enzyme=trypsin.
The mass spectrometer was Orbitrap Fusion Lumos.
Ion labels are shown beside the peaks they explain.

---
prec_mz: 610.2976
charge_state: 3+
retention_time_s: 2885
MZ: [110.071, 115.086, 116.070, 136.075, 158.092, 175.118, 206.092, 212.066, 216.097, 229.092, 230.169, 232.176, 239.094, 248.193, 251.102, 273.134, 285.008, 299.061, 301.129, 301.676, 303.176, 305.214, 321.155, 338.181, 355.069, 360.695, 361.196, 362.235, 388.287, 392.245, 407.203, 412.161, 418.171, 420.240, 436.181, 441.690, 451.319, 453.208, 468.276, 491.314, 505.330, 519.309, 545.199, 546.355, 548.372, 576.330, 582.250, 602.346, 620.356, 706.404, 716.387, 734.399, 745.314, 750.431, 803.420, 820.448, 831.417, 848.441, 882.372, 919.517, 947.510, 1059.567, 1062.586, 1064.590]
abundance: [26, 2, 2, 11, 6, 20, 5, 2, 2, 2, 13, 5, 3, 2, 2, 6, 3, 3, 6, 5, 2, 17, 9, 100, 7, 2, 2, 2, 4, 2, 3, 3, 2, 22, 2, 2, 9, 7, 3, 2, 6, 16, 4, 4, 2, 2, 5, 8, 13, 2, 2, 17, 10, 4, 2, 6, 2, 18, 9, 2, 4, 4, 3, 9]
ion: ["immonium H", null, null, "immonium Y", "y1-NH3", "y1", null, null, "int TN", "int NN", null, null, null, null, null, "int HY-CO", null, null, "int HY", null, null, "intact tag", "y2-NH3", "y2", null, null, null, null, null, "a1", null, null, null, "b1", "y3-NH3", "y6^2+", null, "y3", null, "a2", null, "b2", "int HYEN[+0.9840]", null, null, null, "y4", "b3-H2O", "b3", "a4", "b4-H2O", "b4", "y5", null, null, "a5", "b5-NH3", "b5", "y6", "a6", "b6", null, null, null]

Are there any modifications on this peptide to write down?
The answer is yes: a TMTpro tag on the N-terminus and deamidation on N10.

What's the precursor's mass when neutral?
1827.871 Da, which is the difference m/z − 1.00728 multiplied by 3.

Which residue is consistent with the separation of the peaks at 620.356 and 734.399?
Peak-to-peak difference 114.043; matches asparagine (N), residue mass 114.043.

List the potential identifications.
[+304.2071]-DVTNNVHYEN[+0.9840]YR
Posterior probability: 99%

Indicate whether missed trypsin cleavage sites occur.
No, none.